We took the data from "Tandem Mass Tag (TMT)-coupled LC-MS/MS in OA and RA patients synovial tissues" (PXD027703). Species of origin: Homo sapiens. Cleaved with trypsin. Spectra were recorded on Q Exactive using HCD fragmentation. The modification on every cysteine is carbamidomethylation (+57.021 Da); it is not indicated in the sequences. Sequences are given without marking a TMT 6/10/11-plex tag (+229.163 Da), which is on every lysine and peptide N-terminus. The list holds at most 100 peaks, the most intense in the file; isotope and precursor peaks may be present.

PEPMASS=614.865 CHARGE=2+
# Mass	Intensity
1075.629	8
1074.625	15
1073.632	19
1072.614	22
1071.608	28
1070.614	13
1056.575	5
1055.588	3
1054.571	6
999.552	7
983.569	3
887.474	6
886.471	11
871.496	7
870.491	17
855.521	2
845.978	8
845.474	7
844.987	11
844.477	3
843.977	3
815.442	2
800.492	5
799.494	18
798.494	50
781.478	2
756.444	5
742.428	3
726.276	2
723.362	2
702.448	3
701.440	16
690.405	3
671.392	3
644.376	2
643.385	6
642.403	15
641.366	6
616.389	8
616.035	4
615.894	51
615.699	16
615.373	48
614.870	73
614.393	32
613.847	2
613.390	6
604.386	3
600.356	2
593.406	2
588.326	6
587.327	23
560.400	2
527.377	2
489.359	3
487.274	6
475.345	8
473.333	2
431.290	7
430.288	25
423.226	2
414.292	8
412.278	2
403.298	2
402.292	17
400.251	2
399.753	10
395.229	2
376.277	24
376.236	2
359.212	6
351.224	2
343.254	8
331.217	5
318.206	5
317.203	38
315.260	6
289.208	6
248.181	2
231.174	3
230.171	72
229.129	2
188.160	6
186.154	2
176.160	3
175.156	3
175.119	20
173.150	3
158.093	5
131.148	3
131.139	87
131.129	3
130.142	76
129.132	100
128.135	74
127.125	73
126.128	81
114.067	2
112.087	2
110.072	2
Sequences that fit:
- LALDNGGLAR	0.99
Mods: only the fixed ones
Chemical formula: C50[13C]4H94N15[15N]O16
Explained intensity: 49%
Backbone bonds with an ion: 8 of 9
Observed mass: 1227.715 Da
Explained peaks:
mz,ion
112.09,imm. R-NH3
126.13,tag reporter
127.13,tag reporter
128.14,tag reporter
129.13,tag reporter
130.14,tag reporter
131.14,tag reporter
131.15,tag reporter
158.09,y1-NH3
175.12,y1
229.13,y2-NH3
230.17,whole tag
231.17,whole tag iso1
315.26,a1
343.25,b1
414.29,b2
527.38,b3
587.33,y6
588.33,y6 iso1
642.40,b4
756.44,b5
815.44,y8
870.49,b7
871.50,b7 iso1
886.47,y9
887.47,y9 iso1
983.57,b8